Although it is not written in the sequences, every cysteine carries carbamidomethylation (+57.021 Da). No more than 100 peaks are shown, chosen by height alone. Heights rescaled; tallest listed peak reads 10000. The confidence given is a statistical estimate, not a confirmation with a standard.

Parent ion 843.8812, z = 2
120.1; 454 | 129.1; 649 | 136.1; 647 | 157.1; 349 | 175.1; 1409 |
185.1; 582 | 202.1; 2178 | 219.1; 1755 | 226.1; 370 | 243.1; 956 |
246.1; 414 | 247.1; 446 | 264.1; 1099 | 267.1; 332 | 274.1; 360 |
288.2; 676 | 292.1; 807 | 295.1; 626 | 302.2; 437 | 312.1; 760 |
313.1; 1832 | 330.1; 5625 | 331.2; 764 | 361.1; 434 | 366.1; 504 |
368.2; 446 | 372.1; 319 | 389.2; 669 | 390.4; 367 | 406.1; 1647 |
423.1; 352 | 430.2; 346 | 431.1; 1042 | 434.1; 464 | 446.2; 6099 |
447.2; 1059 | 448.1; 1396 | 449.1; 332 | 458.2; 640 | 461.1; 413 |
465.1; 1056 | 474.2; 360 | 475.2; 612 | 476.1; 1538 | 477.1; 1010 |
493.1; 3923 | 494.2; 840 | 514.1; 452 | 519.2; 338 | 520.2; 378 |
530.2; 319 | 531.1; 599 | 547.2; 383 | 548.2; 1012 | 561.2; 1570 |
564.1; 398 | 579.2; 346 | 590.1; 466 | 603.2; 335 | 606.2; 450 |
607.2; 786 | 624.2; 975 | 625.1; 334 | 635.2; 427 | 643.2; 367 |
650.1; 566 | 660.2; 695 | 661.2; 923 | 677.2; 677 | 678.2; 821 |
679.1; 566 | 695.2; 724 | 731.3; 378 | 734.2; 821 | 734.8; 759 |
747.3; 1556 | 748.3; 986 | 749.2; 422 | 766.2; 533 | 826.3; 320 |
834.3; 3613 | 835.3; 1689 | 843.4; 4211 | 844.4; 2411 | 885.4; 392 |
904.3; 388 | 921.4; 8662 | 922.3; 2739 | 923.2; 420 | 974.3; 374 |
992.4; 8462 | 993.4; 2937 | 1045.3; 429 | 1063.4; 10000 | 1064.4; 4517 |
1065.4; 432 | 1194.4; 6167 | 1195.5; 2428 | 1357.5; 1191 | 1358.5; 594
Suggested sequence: SNQYMAASSWDGTLR [very high, 99%]
Modified residues: none | Intensity explained: 68% | Bonds covered: 13 of 14 | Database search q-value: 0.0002 | From protein: Mitotic checkpoint control protein (Bub3, O76523) | Location: 25-39 | Measured neutral mass: 1685.748 Da | Order taken from the database: S1-N2
What each peak is:
136.1: Y immonium
157.1: y1-H2O
175.1: y1
185.1: b2-NH3
202.1: b2
288.2: y2
302.2: a3
312.1: b3-H2O
313.1: b3-NH3
330.1: b3
372.1: y3-NH3
389.2: y3
446.2: y4
447.2: y4 M+1
465.1: a4
475.2: b4-H2O
476.1: b4-NH3
493.1: b4
494.2: b4 M+1
561.2: y5
606.2: b5-H2O
607.2: b5-NH3
624.2: b5
625.1: b5 M+1
677.2: b6-H2O
678.2: b6-NH3
695.2: b6
747.3: y6
766.2: b7
834.3: y7
835.3: y7 M+1
904.3: y8-NH3
921.4: y8
974.3: y9-H2O
992.4: y9
993.4: y9 M+1
1045.3: y10-H2O
1063.4: y10
1064.4: y10 M+1
1194.4: y11
1195.5: y11 M+1
1357.5: y12
1358.5: y12 M+1

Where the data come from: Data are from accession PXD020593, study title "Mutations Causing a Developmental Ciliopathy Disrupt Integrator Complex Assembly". The study covers Drosophila melanogaster and Homo sapiens. The sample was digested using trypsin. Tandem mass spectra were obtained on Orbitrap Fusion. Fragment tolerance: 0.5 m/z.